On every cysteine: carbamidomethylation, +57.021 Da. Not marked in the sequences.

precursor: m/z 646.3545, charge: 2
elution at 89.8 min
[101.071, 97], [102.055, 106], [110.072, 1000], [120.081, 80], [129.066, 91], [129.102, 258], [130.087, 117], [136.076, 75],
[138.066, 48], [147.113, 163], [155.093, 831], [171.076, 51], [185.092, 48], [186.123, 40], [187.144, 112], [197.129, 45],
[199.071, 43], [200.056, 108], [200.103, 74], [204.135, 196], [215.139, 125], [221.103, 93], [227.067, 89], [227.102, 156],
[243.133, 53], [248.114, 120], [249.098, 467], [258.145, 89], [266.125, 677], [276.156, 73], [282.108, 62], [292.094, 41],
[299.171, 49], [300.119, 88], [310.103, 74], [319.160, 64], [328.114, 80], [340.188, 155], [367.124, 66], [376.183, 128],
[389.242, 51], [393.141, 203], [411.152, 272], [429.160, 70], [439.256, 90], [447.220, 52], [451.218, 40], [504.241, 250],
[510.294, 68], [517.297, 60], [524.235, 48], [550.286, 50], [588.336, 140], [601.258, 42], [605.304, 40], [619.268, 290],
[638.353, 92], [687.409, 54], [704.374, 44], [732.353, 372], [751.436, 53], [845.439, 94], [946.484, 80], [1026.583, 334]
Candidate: HQPEIVAQLEK, probability 99%
PTMs: none
Molecular formula: C57H94N16O18
Calculated monoisotopic mass: 1290.6932 Da
Explained intensity: 47%
Protein's organism: Bordetella bronchiseptica
Observed mass: 1290.694 Da
Order taken from the database: H1-Q2, P3-I5
Peak identities:
| m/z | ion |
|---|---|
| 110.072 | imm. H |
| 266.125 | b2+ |
| 249.098 | b2-NH3+ |
| 1026.583 | y9+ |
| 129.102 | y1-H2O+ |
| 147.113 | y1+ |
| 340.188 | internal-PEI |
| 588.336 | y5+ |
| 248.114 | b2-H2O+ |
| 130.087 | y1-NH3+ |
| 102.055 | imm. E |
| 101.071 | imm. Q |
| 638.353 | internal-PEIVAQ |
| 439.256 | internal-PEIV |
| 258.145 | y2-H2O+ |
| 276.156 | y2+ |
| 510.294 | internal-PEIVA |
| 517.297 | y4+ |
| 687.409 | y6+ |
| 389.242 | y3+ |
| 299.171 | internal-VAQ |
| 704.374 | b6+ |
| 605.304 | b5+ |

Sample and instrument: Species: Bordetella bronchiseptica. Recorded for this sample: material: cells; medium: Stainer-Scholte medium. Proteins were subjected to digestion with trypsin. Acquired on Q Exactive.